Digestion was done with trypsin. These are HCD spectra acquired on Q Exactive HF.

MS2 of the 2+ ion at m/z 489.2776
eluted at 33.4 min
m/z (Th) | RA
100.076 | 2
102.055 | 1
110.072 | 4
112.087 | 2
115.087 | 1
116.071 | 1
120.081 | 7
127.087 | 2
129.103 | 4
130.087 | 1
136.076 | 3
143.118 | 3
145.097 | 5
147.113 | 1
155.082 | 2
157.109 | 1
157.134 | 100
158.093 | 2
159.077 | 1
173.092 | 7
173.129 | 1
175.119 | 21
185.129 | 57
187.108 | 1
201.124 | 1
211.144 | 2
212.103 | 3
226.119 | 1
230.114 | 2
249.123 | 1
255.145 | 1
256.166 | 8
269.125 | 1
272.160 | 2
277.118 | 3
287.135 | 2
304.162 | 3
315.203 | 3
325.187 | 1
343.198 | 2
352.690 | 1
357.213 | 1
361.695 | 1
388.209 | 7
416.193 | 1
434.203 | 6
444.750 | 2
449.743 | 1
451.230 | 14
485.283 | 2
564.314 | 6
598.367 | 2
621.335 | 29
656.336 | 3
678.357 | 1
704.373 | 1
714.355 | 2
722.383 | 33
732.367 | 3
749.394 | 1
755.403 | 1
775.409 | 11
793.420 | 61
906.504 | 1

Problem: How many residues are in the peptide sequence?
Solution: It contains 9 residues.

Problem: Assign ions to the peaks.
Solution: 102.055 is imm. E | 112.087 is imm. R-NH3 | 120.081 is imm. F | 145.097 is internal-AT-CO | 155.082 is internal-AT-H2O | 157.109 is y1-H2O | 157.134 is a2 | 158.093 is y1-NH3 | 159.077 is internal-TG | 173.092 is internal-AT | 175.119 is y1 | 185.129 is b2 | 212.103 is internal-ATG-H2O | 230.114 is internal-ATG | 249.123 is internal-FE-CO | 256.166 is b3 | 272.160 is internal-TGI | 277.118 is internal-FE | 287.135 is y2-NH3 | 304.162 is y2 | 343.198 is internal-LATG | 352.690 is y6-H2O^2 | 357.213 is b4 | 361.695 is y6^2 | 388.209 is y7-H2O^2 | 434.203 is y3-NH3 | 444.750 is y8-H2O^2 | 451.230 is y3 | 564.314 is y4 | 621.335 is y5 | 704.373 is y6-H2O | 722.383 is y6 | 775.409 is y7-H2O | 793.420 is y7 | 906.504 is y8

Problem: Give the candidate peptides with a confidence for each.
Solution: ALATGIFER
Estimated confidence: 0.99
Alternative assignments: nothing close

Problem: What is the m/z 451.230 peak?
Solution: That's y3 at m/z 451.230, in other words the last 3 residues (FER), charge 1+.

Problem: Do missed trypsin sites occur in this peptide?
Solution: There are none.

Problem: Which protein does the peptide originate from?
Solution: Xylanase inhibitor protein 1 (XIPI, Q8L5C6, Triticum aestivum), residues 205 to 213; the same sequence is also encoded elsewhere (other genes: 5).